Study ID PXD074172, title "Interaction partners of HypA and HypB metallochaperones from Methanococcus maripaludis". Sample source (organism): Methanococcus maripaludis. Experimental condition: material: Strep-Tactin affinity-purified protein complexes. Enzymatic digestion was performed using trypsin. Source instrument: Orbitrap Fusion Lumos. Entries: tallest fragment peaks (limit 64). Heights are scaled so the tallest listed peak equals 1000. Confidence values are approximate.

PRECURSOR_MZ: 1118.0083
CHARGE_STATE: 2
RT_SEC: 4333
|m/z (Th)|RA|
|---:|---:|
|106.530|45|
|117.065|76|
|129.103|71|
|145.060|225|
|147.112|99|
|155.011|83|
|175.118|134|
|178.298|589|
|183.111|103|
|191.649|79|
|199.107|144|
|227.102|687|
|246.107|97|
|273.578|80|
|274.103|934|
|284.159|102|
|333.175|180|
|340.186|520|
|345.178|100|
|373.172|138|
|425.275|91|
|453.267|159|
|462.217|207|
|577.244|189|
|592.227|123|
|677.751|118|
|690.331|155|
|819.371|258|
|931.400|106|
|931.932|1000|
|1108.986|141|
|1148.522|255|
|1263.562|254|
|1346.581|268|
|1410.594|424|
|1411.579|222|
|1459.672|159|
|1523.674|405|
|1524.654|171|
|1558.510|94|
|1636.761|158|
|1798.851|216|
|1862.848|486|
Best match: SGEVPEILM(+15.99)DSEIELDEADK, probability 0.50 or SGEVPEIIM(+15.99)DSEIELDEADK, probability 0.50
The sequence fits with Ile and with Leu.
Observed mass: 2234.002 Da
Matched peaks under the best match:
a2: 117.065
y1-H2O: 129.103
b2: 145.060
y1: 147.112
internal PE-CO: 199.107
internal PE: 227.102
a3: 246.107
b3: 274.103
y3: 333.175
internal PEI: 340.186
a4: 345.178
b4: 373.172
internal PEIL: 453.267
y4: 462.217
y5: 577.244
y6: 690.331
y7: 819.371
y16++: 931.932
y10: 1148.522
y11: 1263.562
y12: 1410.594
y13-CH4SO: 1459.672
y13: 1523.674
y14: 1636.761
y16-CH4SO: 1798.851
y16: 1862.848